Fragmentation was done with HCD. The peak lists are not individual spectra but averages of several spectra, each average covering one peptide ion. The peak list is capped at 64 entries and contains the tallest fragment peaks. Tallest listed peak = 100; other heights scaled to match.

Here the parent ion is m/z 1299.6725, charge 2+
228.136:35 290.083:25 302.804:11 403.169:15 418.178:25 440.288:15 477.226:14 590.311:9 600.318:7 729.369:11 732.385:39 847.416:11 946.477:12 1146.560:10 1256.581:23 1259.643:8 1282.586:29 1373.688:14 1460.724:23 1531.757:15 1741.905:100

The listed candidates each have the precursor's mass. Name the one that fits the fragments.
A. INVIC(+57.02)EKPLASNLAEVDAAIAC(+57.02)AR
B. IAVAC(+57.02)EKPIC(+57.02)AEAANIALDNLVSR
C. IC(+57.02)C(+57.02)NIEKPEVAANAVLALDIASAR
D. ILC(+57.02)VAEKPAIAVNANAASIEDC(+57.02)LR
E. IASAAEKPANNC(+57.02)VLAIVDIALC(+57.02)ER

A fits best. Ion matches (b and y): 15 for A, 0 for B, 0 for C, 0 for D and 1 for E.

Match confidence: 0.99
Marked peaks: 228.136 = b2, 290.083 = internal C(+57.02)E, 403.169 = internal IC(+57.02)E, 418.178 = internal C(+57.02)EK, 440.288 = b4, 477.226 = y4, 590.311 = y5, 600.318 = b5, 729.369 = b6, 732.385 = y7, 847.416 = y8, 946.477 = y9, 1146.560 = y11, 1259.643 = y12, 1373.688 = y13, 1460.724 = y14, 1531.757 = y15, 1741.905 = y17